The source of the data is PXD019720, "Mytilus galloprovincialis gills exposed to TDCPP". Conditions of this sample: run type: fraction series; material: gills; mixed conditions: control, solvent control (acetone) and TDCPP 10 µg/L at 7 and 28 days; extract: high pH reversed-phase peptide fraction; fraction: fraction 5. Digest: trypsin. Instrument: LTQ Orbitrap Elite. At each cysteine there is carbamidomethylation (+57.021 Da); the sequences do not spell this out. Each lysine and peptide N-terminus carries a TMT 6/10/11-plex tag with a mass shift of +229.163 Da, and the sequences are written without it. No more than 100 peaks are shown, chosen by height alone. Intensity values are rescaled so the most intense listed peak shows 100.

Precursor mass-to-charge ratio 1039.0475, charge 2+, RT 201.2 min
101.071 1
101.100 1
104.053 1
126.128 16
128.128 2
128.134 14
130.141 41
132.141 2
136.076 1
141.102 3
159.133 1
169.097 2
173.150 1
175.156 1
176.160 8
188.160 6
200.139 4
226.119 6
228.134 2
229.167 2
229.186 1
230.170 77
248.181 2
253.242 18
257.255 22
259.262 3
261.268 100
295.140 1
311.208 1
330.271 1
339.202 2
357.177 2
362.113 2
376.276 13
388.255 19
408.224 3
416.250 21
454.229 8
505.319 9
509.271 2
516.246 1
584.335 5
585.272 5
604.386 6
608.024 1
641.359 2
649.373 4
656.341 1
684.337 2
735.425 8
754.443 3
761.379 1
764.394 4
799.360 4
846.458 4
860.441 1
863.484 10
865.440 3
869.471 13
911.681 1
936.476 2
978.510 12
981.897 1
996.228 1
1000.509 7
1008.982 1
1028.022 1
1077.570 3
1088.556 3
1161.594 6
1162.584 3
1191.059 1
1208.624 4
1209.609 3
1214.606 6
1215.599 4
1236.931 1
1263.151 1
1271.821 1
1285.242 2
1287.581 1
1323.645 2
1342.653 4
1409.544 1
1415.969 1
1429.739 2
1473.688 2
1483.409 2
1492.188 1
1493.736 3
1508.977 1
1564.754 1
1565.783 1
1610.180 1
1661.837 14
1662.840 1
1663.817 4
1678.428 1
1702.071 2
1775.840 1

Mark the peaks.
101.071: imm(Q); 104.053: imm(M); 126.128: tag reporter; 128.128: tag reporter; 128.134: tag reporter; 130.141: tag reporter; 226.119: int PAG; 230.170: tag ion; 339.202: int PAGL; 357.177: int AGLD; 376.276: y1+; 388.255: a1+; 416.250: b1+; 454.229: int PAGLD; 505.319: y2+; 584.335: b3+; 585.272: int PAGLDM; 604.386: y3+; 641.359: b4+; 735.425: y4+; 754.443: b5+; 846.458: y5-NH3+; 863.484: y5+; 869.471: b6+; 978.510: y6+; 1000.509: b7+; 1077.570: y7+; 1208.624: y8+; 1214.606: b9+; 1215.599: b9+ iso1; 1323.645: y9+; 1342.653: b10+; 1473.688: b11+; 1493.736: y11+; 1661.837: y13+; 1662.840: y13+ iso1

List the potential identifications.
WPAGLDMVDQMVEK
Confidence in the match: very high